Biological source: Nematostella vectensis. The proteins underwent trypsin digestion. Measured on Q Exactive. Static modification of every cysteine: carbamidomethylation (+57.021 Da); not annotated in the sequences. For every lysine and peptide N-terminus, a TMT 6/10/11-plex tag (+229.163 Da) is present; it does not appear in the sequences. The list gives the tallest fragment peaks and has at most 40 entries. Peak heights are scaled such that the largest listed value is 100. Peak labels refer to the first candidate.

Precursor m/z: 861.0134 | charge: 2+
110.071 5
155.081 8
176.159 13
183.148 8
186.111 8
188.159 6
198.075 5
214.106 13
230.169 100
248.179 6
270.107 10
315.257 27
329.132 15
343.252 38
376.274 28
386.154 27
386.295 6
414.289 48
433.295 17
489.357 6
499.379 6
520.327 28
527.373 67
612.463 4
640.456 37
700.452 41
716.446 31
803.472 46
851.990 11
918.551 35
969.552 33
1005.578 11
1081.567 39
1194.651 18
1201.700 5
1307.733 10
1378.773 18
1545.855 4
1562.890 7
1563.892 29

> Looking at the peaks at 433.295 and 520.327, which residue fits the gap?
Observed 87.032, residue mass 87.032, matched to serine (S).

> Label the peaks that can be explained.
y1 at 376.274, y2 at 433.295, y3 at 520.327, y5 at 716.446, y6 at 803.472, y8 at 1081.567, y9 at 1194.651, y10 at 1307.733, y11 at 1378.773, b1 at 343.252, b2 at 414.289, b3 at 527.373, b4 at 640.456, b6 at 918.551, b7 at 1005.578, b9 at 1201.700, a1 at 315.257, a2 at 386.295, a3 at 499.379, a4 at 612.463, tag ion at 230.169

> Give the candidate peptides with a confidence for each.
IALIYDSPVSGK [0.99]

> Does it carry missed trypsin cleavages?
Missed cleavages: none.

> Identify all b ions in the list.
b1, b2, b3, b4, b6, b7 and b9.